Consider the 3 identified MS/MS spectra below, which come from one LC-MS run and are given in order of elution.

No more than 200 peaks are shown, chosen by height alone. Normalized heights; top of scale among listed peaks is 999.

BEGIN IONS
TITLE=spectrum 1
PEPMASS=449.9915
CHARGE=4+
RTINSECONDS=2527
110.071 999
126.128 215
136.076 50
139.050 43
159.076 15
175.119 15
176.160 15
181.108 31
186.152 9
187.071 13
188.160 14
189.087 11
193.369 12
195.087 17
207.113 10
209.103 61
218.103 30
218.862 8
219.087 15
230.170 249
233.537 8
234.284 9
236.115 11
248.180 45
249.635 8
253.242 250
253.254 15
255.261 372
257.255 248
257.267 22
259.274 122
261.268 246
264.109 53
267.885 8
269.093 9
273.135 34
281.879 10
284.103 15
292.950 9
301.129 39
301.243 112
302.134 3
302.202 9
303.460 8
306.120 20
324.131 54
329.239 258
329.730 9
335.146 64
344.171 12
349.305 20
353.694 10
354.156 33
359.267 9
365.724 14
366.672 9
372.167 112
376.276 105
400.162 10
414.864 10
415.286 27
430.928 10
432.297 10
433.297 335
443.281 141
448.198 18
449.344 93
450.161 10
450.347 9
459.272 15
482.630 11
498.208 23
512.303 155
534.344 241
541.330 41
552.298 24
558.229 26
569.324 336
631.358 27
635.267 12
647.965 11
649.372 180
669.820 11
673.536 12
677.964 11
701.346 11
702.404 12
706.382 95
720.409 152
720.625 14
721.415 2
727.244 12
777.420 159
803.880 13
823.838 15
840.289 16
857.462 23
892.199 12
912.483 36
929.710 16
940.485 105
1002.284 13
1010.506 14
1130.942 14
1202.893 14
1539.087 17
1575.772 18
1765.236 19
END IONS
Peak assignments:
m/z 376.276: y1
m/z 433.297: y2
m/z 534.344: y3
m/z 649.372: y4
m/z 720.409: y5
m/z 857.462: y6
m/z 329.239: b1
m/z 443.281: b2
m/z 512.303: b3
m/z 569.324: b4
m/z 706.382: b5
m/z 353.694: b5++
m/z 777.420: b6
m/z 940.485: b7
m/z 631.358: y4-H2O
m/z 702.404: y5-H2O
m/z 552.298: b4-NH3
m/z 301.243: a1
m/z 415.286: a2
m/z 541.330: a4
m/z 912.483: a7
m/z 159.076: int. TG
m/z 181.108: int. HA-CO
m/z 187.071: int. AD
m/z 195.087: int. GH
m/z 209.103: int. HA
m/z 264.109: int. S[-18.0106]GH
m/z 273.135: int. YH-CO
m/z 301.129: int. YH
m/z 324.131: int. HAD
m/z 335.146: int. S[-18.0106]GHA
m/z 372.167: int. HAY
m/z 110.071: immonium H
m/z 136.076: immonium Y
m/z 230.170: intact tag
m/z 126.128: tag reporter
m/z 302.134: int. YH isotope
m/z 721.415: y5 isotope
Top hit: [+229.1629]-VNS[-18.0106]GHAYHADTGK[+229.1629]
Probability: 90%
Close rivals: none found
Explained intensity: 67%
Bonds covered: 12 of 12

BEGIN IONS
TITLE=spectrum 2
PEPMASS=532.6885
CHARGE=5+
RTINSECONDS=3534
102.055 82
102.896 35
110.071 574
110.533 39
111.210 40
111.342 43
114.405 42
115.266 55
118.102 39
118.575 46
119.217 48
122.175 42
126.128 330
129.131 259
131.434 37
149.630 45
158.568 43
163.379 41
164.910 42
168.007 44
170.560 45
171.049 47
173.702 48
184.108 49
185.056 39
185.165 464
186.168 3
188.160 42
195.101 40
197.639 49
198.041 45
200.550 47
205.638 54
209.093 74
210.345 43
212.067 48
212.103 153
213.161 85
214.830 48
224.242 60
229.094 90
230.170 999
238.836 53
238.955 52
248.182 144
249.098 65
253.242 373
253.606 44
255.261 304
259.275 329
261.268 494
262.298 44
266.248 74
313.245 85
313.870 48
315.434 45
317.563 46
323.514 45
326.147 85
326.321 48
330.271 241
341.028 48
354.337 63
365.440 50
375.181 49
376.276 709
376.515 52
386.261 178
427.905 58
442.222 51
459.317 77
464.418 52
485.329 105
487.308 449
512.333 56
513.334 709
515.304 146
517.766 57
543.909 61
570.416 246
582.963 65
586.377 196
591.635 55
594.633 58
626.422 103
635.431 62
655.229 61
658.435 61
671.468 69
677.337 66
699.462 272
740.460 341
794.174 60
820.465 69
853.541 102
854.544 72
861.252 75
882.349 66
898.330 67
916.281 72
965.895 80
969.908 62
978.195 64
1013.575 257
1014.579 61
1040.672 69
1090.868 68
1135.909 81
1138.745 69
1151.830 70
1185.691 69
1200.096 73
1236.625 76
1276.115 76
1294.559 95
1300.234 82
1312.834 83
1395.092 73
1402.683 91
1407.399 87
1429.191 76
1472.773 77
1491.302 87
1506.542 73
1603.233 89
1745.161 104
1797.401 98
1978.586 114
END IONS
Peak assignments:
m/z 376.276: y1
m/z 513.334: y2
m/z 626.422: y3
m/z 740.460: y4
m/z 853.541: y5
m/z 1013.575: y6
m/z 213.161: b2
m/z 570.416: b3
m/z 699.462: b4
m/z 185.165: a2
m/z 671.468: a4
m/z 229.094: int. GGN
m/z 326.147: int. PNN
m/z 586.377: int. VK[+229.1629]E
m/z 102.055: immonium E
m/z 110.071: immonium H
m/z 230.170: intact tag
m/z 126.128: tag reporter
m/z 129.131: tag reporter
m/z 186.168: a2 isotope
m/z 854.544: y5 isotope
m/z 1014.579: y6 isotope
Top hit: LVK[+229.1629]EPNNQGGNEHC[+57.0215]INIHK[+229.1629]
Probability: 99%
Close rivals: none found
Explained intensity: 41%
Bonds covered: 9 of 18

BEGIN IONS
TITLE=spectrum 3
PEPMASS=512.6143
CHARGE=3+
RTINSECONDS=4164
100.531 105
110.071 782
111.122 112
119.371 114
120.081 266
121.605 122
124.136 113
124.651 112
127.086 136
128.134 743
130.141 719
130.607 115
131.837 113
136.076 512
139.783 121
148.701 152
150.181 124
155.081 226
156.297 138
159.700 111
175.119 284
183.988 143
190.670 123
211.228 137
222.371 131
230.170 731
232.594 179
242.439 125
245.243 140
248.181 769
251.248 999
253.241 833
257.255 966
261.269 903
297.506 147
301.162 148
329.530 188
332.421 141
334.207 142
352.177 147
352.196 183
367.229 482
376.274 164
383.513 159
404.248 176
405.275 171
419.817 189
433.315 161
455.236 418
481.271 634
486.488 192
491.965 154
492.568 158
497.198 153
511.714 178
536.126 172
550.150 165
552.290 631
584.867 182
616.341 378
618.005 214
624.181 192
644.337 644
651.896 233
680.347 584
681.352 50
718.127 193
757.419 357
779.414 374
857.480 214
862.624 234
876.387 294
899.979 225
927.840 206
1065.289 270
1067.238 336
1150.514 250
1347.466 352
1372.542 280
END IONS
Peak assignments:
m/z 175.119: y1
m/z 301.162: y3
m/z 455.236: y5
m/z 552.290: y6
m/z 680.347: y8
m/z 779.414: y9
m/z 367.229: b1
m/z 481.271: b2
m/z 644.337: b3
m/z 757.419: b4
m/z 616.341: a3
m/z 110.071: immonium H
m/z 136.076: immonium Y
m/z 230.170: intact tag
m/z 128.134: tag reporter
m/z 130.141: tag reporter
m/z 681.352: y8 isotope
Top hit: [+229.1629]-HNYLVGAPGPS[-18.0106]GR
Probability: 85%
Close rivals: none found
Explained intensity: 37%
Bonds covered: 9 of 12

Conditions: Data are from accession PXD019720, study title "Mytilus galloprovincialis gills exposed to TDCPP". The sample under study is from Mytilus galloprovincialis. Gill proteins extracted in urea/thiourea/CHAPS, pooled (4 gills), acetone-precipitated, reduced, alkylated, trypsin-digested, TMT6plex-labelled, high-pH reversed-phase fractionated (8 fractions); nanoLC-MS/MS on an LTQ Orbitrap Elite. Conditions of this sample: run type: fraction series; material: gills; mixed conditions: control, solvent control (acetone) and TDCPP 10 µg/L at 7 and 28 days; extract: high pH reversed-phase peptide fraction; fraction: fraction 8. Proteolytic enzyme: trypsin. The measurements were made on LTQ Orbitrap Elite.